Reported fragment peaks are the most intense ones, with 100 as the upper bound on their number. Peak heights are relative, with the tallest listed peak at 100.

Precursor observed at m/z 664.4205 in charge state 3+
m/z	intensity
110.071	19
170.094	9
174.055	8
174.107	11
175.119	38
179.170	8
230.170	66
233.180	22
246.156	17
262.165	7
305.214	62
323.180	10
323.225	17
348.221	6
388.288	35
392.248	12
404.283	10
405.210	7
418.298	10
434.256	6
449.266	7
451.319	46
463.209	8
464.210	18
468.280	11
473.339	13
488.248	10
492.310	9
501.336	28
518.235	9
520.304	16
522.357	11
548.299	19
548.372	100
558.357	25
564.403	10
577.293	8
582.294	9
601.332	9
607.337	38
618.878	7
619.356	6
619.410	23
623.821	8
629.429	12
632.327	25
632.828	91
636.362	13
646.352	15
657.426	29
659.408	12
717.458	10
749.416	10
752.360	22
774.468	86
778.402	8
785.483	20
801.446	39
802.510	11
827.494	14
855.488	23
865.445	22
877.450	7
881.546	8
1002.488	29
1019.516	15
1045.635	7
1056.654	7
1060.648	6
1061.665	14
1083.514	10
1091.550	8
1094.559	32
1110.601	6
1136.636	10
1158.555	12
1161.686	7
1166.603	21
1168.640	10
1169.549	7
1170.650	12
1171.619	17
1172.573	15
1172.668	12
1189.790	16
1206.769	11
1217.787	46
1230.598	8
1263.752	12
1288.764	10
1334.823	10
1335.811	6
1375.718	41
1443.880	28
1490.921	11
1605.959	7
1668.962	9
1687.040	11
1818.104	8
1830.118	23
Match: [+304.2071]-PVGVQK[+304.2071]PEPK[+304.2071]
Certainty: 99%
PTMs: a TMTpro tag on the N-terminus, a TMTpro tag on K6 and a TMTpro tag on K10 | Elemental formula: C73[13C]21H158N16[15N]6O23 | Mass error: -0.0 ppm | Share of listed intensity explained: 31% | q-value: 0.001 | Protein: E3 ubiquitin-protein ligase CBL (Cbl, P22682) | Location: 705-714 | Taxon: Mus musculus | Precursor neutral mass: 1990.240 Da
Fragment matches: 451.319 y1+ | 548.372 y2+ | 774.468 y4+ | 1206.769 y5+ | 1334.823 y6+ | 717.458 y7++ | 1490.921 y8+ | 501.336 b2+ | 558.357 b3+ | 657.426 b4+ | 785.483 b5+ | 1217.787 b6+ | 1443.880 b8+ | 659.408 y3-H2O+ | 473.339 a2+ | 629.429 a4+ | 1189.790 a6+ | 305.214 whole tag

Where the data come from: The sample originates from Mus musculus. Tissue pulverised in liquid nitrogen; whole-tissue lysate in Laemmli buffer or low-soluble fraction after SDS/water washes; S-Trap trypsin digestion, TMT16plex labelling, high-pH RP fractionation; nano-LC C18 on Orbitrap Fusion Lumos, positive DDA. Experimental condition: strain: C57BL/6J; genotype: wild type; mixed in run: ages 6, 15, 24 and 30 months. Protease used: trypsin. MS instrument: Orbitrap Fusion Lumos.